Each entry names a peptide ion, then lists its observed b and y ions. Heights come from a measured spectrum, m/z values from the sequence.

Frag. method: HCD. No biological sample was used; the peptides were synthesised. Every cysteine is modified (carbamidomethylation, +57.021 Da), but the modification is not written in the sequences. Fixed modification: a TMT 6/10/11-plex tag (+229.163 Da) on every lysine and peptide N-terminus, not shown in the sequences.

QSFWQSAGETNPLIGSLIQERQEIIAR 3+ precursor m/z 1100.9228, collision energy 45
120.08	13	immonium F
175.12	72	y1
246.16	15	y2
358.23	85	b1
359.24	17	y3
443.27	4	y7(2+)
445.26	84	b2
472.32	24	y4
592.33	100	b3
601.37	9	y5
729.43	21	y6
756.93	3	y13(2+)
778.41	60	b4
813.47	3	y14(2+)
885.53	4	y7
906.47	50	b5
918.54	6	y16(2+)
993.50	25	b6
1026.08	2	y18(2+)
1064.54	15	b7
1121.56	12	b8
1154.63	8	y21(2+)
1250.60	10	b9
1465.69	6	b11

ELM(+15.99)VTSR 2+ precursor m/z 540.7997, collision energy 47
175.12	100	y1
262.15	40	y2
359.21	98	b1
363.20	13	y3
462.27	21	y4
472.30	83	b2
619.33	15	b3
718.40	2	b4
819.45	3	b5

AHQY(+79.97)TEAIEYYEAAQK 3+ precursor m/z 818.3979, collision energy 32
252.67	1	y2(2+)
283.67	1	b3(2+)
301.21	2	b1
376.28	38	y1
405.18	6	b4(2+)
438.27	6	b2
455.70	7	b5(2+)
504.33	36	y2
520.23	37	b6(2+)
555.74	100	b7(2+)
566.32	4	b3
575.37	41	y3
612.29	20	b8(2+)
646.41	37	y4
676.81	54	b9(2+)
758.34	12	b10(2+)
775.45	27	y5
809.35	4	b4
904.39	2	b12(2+)
910.40	2	b5
938.51	15	y6
1039.44	3	b6
1101.58	8	y7
1110.48	12	b7
1223.57	7	b8
1230.62	6	y8
1352.61	6	b9

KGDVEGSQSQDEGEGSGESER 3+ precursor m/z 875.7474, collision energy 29
175.12	9	y1
294.22	2	b1(2+)
380.24	61	b3(2+)
391.19	10	y3
429.78	3	b4(2+)
494.30	31	b5(2+)
522.81	10	b6(2+)
566.32	15	b7(2+)
577.26	9	y5
630.35	43	b8(2+)
664.29	4	y6
673.87	22	b9(2+)
683.77	4	y13(2+)
721.31	28	y7
737.90	37	b10(2+)
747.80	4	y14(2+)
759.48	2	b3
795.41	100	b11(2+)
850.35	4	y8
859.93	58	b12(2+)
888.44	13	b13(2+)
907.38	33	y9
952.97	39	b14(2+)
981.48	9	b15(2+)
987.59	7	b5
1024.99	10	b16(2+)
1036.42	39	y10
1118.02	18	b18(2+)
1151.44	18	y11
1226.06	18	b20(2+)
1279.50	8	y12
1366.54	14	y13
1638.65	8	y16
1767.69	3	y17

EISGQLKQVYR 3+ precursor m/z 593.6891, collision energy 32
175.12	56	y1
338.18	6	y2
359.21	31	b1
437.25	6	y3
461.79	6	y5(2+)
472.30	19	b2
518.33	8	y6(2+)
559.33	14	b3
565.31	8	y4
607.88	69	b7(2+)
610.87	6	y8(2+)
616.35	11	b4
654.39	33	y9(2+)
671.91	100	b8(2+)
710.93	64	y10(2+)
721.44	78	b9(2+)
744.41	31	b5
802.97	72	b10(2+)
857.49	8	b6
922.57	6	y5